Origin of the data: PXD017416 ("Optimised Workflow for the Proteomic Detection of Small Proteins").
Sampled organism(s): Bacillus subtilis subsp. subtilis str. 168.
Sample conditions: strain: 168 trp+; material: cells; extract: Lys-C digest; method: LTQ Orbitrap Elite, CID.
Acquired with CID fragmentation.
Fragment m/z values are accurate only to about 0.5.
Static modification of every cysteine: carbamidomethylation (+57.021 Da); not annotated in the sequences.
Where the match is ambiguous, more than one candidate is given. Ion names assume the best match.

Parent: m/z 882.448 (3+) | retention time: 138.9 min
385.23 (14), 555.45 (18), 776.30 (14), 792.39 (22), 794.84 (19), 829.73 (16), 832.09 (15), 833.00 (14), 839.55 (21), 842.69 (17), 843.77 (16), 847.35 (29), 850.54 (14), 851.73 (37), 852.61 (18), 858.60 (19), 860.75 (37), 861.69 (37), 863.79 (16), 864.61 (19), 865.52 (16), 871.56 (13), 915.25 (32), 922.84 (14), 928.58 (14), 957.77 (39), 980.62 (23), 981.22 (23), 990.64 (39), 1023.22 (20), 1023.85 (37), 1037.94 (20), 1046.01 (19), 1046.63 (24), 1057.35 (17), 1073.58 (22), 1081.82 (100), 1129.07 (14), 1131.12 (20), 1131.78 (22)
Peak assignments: 861.69 (y(7)); 1131.78 (y(10)); 794.84 (y(14)++); 858.60 (y(15)++); 915.25 (y(16)++); 980.62 (y(17)++); 1046.01 (y(18)++); 1081.82 (y(19)++); 1131.12 (y(20)++); 792.39 (y(21)+++); 385.23 (b(3)); 555.45 (b(5)); 864.61 (b(15)++)
Candidate: [+43.0058]-DLLVAMMIQNVQDRGGSHYVVEK
Confidence: 30%
Precursor neutral mass: 2644.322 Da